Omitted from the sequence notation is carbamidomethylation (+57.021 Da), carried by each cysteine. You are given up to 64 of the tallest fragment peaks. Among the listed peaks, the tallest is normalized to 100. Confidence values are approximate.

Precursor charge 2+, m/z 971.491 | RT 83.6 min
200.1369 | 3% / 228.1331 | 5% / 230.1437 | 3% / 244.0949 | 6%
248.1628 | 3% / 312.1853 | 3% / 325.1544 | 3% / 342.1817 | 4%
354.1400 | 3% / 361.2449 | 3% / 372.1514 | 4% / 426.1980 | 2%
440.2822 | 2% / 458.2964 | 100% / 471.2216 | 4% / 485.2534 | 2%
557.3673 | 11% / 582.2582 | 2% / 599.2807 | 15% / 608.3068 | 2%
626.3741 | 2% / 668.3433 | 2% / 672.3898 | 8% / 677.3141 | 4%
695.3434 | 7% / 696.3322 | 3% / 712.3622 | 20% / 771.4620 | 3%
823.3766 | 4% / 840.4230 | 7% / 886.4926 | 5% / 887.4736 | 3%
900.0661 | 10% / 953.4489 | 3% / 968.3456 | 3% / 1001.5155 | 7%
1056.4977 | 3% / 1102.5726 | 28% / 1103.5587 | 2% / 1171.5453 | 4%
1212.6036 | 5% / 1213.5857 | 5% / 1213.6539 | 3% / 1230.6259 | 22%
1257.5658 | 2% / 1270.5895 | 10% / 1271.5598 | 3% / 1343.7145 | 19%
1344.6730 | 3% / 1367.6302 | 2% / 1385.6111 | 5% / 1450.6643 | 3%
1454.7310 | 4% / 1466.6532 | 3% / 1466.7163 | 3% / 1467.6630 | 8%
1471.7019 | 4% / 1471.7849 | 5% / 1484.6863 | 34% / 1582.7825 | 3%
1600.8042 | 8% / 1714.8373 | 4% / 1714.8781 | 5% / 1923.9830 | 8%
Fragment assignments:
y4 458.2964
b13 1484.6863
y10 1102.5726
y11 1230.6259
b6 712.3622
y12 1343.7145
b5 599.2807
y5 557.3673
b11 1270.5895
y6 672.3898
y14 1600.8042
b13-NH3 1467.6630
b7 840.4230
b6-NH3 695.3434
y9 1001.5155
internal NE 244.0949
b12 1385.6111
y13 1471.7849
y8 886.4926
b2 228.1331
y11-H2O 1212.6036
y11-NH3 1213.5857
y15 1714.8373
b10 1171.5453
b3 342.1817
internal NEQ 372.1514
b4 471.2216
y13-NH3 1454.7310
b13-H2O 1466.6532
a2 200.1369
y3 361.2449
y7 771.4620
y14-H2O 1582.7825
y2 248.1628
b3-NH3 325.1544
internal NEQ-H2O 354.1400
b9 1056.4977
y4-H2O 440.2822
b5-NH3 582.2582
b12-H2O 1367.6302
Assignment: NINEQLQTDDVDVPLTK, secure
Matched intensity: 83%; Bond coverage: 14 of 16; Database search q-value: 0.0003; Observed mass: 1940.967 Da; Cleavage: one end was not made by the enzyme; Order not fixed by the main ion series: N1-I2, T16-K17

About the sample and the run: The sample originates from Arabidopsis thaliana. Proteins were subjected to digestion with trypsin. The instrument was TripleTOF 5600.